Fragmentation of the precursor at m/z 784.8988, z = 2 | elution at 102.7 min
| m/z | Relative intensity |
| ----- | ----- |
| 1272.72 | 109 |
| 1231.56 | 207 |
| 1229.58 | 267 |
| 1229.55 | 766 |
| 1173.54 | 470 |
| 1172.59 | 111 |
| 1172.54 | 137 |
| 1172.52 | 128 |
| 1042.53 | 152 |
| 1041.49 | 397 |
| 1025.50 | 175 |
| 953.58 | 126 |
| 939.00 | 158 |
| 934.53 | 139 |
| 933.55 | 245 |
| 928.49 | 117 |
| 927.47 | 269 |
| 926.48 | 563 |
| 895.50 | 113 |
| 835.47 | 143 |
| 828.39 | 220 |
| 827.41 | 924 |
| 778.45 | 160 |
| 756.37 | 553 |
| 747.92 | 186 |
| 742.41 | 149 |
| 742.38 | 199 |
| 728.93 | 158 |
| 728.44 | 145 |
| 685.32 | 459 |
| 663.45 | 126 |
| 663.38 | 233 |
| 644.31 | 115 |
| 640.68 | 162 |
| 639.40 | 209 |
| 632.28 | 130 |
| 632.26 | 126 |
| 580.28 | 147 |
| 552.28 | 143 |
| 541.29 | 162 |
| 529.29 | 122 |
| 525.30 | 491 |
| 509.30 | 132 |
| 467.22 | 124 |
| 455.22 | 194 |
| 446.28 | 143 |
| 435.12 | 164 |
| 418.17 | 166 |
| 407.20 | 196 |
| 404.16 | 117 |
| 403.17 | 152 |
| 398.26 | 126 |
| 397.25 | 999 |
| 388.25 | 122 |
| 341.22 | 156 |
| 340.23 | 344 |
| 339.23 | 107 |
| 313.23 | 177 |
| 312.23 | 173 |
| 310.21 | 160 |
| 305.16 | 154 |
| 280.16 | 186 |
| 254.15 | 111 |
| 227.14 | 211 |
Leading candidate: (+27.99)-VVIGMDVAASEFFR
Conf.: 0.90
Next best: none
Formula: C71H109N17O21S
Theoretical neutral mass: 1567.7705 Da
Mass error: +8.0 ppm
Intensity explained: 46%
Bond coverage: 8 of 13
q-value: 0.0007
Source protein: Alpha-enolase (ENO1, P06733)
Location: 240-253
Taxon: Homo sapiens
Observed mass: 1567.783 Da
Explained peaks:
- 227.14: b2
- 305.16: y2-NH3
- 312.23: a3
- 340.23: b3
- 397.25: b4
- 403.17: internal GMDV
- 455.22: y8-NH3^2+
- 580.28: y4-H2O
- 685.32: y5
- 742.38: b7
- 756.37: y6
- 827.41: y7
- 926.48: y8
- 1041.49: y9
- 1172.54: y10
- 1229.55: y11
- 1229.58: b12-H2O

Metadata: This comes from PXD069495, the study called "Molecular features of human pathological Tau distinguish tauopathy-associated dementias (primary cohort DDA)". Taxonomy: Homo sapiens. Sample details: material: cerebral cortex; clinical group: chronic traumatic encephalopathy; extract: sarkosyl-insoluble fraction. Protease for the digest: trypsin. What were the spectra measured on? timsTOF Pro.